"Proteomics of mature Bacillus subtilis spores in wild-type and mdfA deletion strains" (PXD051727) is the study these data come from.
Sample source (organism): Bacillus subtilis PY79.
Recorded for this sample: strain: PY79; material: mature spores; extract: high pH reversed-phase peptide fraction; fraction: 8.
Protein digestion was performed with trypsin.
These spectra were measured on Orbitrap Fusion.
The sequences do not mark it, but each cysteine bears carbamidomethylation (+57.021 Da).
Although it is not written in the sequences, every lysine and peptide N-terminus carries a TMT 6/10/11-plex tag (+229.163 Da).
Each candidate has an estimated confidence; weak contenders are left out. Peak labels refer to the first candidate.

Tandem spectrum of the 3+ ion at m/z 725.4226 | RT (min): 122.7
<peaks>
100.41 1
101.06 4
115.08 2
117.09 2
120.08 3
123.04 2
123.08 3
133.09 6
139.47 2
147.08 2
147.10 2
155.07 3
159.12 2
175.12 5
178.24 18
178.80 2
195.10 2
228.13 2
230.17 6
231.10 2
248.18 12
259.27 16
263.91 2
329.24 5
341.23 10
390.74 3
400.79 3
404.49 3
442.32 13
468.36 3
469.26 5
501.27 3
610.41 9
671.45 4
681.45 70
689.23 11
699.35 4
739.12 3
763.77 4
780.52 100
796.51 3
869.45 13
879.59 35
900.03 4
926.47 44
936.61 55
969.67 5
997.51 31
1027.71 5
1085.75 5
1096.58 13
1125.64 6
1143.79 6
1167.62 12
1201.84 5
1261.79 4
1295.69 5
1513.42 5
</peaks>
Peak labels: y1 +R at 175.12, y3 +FF at 469.26, y5 +TE at 699.35, y7 +GL at 869.45, y8 +G at 926.47, y9 +A at 997.51, y10 +V at 1096.58, y11 +A at 1167.62, b1 +V at 329.24, b2 +I at 442.32, b4 +PA at 610.41, b5 +A at 681.45, b6 +V at 780.52, b7 +V at 879.59, b8 +G at 936.61, int. VGA at 228.13, int. TE at 231.10, F immonium at 120.08, tag ion at 230.17
Top hit: VIPAAVVGAAVAGGLTEFFR, high
Modified residues: only the fixed ones
Formula: C99[13C]4H165N24[15N]O26
Theoretical neutral mass: 2173.2462 Da
Matched intensity: 70%
Bonds covered: 15 of 19
From protein: PTS system fructose-specific EIIABC component (fruA, P71012)
Measured neutral mass: 2173.246 Da